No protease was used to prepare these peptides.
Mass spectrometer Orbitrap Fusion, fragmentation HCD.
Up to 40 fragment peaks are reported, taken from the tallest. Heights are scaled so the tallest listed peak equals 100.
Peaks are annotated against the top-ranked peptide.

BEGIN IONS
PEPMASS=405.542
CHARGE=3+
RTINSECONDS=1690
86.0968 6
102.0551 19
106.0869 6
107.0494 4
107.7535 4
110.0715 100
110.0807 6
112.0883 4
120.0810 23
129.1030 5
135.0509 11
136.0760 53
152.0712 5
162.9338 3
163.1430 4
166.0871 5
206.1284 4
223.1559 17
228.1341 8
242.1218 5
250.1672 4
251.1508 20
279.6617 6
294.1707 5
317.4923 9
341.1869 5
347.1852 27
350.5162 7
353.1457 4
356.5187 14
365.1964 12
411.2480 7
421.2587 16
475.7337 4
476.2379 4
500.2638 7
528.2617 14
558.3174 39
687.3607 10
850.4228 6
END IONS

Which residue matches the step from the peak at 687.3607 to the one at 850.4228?
Gap of 163.0621 observed, consistent with residue mass 163.0633 for tyrosine (Y).

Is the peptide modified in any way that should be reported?
No, none to report.

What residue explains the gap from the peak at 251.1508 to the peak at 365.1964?
The gap is 114.0456, which matches asparagine (N), residue mass 114.0429.

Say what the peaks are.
[(166.0871, "y1 +F"), (421.2587, "y3 +RV"), (558.3174, "y4 +H"), (279.6617, "y4^2"), (687.3607, "y5 +E"), (850.4228, "y6 +Y"), (251.1508, "b2 +HL"), (365.1964, "b3 +N"), (528.2617, "b4 +Y"), (475.7337, "b7^2 +EHR"), (347.1852, "b3-18"), (223.1559, "a2"), (500.2638, "a4"), (228.1341, "int(LN)"), (294.1707, "int(HR)"), (86.0968, "imm(L/I)"), (102.0551, "imm(E)"), (110.0715, "imm(H)"), (112.0883, "imm(R-17)"), (120.0810, "imm(F)"), (136.0760, "imm(Y)"), (476.2379, "b7^2 M+1")]

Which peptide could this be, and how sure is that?
HLNYEHRVF [0.99]

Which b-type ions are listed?
b2, b3, b4 and b7.

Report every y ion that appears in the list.
y1, y3, y4, y5 and y6.